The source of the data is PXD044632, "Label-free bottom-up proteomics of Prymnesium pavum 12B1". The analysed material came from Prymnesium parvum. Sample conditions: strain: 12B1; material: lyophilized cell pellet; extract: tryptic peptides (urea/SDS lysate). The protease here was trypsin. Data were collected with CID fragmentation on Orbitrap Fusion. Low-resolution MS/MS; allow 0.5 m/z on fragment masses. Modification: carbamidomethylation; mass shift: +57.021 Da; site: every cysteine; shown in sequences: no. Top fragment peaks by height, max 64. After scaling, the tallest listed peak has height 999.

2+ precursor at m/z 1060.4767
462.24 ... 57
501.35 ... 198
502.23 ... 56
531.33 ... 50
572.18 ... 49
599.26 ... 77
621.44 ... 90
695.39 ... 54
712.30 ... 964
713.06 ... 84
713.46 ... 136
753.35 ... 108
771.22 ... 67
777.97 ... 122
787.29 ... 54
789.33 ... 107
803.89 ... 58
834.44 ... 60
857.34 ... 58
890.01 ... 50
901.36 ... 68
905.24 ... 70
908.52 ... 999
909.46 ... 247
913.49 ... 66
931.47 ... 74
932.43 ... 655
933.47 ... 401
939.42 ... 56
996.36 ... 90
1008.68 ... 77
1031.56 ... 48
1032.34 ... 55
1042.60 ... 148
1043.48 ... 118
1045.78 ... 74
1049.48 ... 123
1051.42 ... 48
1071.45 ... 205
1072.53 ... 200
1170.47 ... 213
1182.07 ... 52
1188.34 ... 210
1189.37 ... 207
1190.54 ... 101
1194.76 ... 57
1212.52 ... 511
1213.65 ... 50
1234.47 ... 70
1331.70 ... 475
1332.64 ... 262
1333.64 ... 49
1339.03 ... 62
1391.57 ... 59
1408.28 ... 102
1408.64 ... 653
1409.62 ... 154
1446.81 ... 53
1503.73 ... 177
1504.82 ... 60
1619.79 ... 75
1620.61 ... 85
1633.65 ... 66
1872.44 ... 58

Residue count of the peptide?
19 amino acid residues.

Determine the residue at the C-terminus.
The residue is arginine (R).

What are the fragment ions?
[(501.35, "y4"), (712.30, "y6"), (908.52, "y8"), (1071.45, "y9"), (1234.47, "y10"), (1331.70, "y11"), (1446.81, "y12"), (1503.73, "y13"), (939.42, "y17++"), (996.36, "y18++"), (789.33, "b8"), (1049.48, "b10"), (1212.52, "b11"), (1408.64, "b13"), (1619.79, "b15"), (695.39, "y6-NH3"), (599.26, "b6-H2O"), (771.22, "b8-H2O"), (1031.56, "b10-H2O"), (1391.57, "b13-NH3"), (1051.42, "parent-H2O++"), (502.23, "y4 isotope"), (909.46, "y8 isotope"), (1213.65, "b11 isotope"), (1332.64, "y11 isotope"), (1409.62, "b13 isotope"), (1504.82, "y13 isotope"), (1620.61, "b15 isotope")]

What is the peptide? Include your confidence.
  EISSAEGDPYYPVPNPDNR (0.99)

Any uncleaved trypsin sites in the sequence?
None were missed.

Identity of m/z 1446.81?
What appears at m/z 1446.81 is y12, namely the last 12 residues (DPYYPVPNPDNR), charge 1+.